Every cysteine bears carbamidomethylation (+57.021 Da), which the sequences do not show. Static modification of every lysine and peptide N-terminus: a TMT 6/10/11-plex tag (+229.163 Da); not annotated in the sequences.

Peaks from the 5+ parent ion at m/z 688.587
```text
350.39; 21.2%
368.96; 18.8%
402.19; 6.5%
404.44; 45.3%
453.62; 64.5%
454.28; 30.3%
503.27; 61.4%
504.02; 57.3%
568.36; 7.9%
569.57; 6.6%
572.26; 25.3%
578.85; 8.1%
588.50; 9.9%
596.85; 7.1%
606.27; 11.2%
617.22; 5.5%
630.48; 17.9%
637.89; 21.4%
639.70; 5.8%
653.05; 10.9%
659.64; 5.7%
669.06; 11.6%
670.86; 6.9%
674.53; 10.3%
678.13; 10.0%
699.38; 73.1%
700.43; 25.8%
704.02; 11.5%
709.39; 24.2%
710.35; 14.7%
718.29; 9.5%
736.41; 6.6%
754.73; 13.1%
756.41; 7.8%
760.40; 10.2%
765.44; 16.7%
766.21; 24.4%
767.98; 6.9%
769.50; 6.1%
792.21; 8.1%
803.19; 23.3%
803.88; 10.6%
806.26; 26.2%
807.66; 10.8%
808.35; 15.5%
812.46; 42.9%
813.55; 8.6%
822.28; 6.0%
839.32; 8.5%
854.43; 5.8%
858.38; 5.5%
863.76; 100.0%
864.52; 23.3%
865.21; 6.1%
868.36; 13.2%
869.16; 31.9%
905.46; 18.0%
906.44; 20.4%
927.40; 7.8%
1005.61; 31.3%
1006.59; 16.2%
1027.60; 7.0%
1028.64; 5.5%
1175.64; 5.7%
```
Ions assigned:
y3: 402.19
y6: 699.38
y6(2+): 350.39
y7: 812.46
y8: 927.40
y10: 1175.64
y10(2+): 588.50
y11(2+): 637.89
y14(2+): 765.44
y16(2+): 863.76
b4: 568.36
b6: 736.41
b7: 807.66
b7(2+): 404.44
b8: 906.44
b9: 1005.61
b9(2+): 503.27
y16-18(2+): 854.43
y6 13C: 700.43
y7 13C: 813.55
b9 13C: 1006.59
Top candidate: VAPAPAAVVPPTGPGMAPVPTGVFTDIPISNIR
Estimated probability: 0.90
PTMs: only the fixed ones
Chemical formula: C155[13C]4H257N38[15N]O43S
Explained intensity: 46%
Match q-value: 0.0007
Protein: Dihydrolipoyllysine-residue acetyltransferase component of pyruvate dehydrogenase complex, mitochondrial (DLAT, P10515)
Organism: Homo sapiens
Precursor neutral mass: 3437.899 Da
Order taken from the database: V1-A4, P5-A6, P10-A17, P18-V19, P20-G22, F24-T25, P28-S30, N31-R33

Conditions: Biological source: Homo sapiens. Sample conditions: fraction: 17. Protein digestion was performed with trypsin. Spectra from Orbitrap Fusion Lumos, fragmentation method CID. Fragment masses are of low resolution, good to about 0.5 m/z.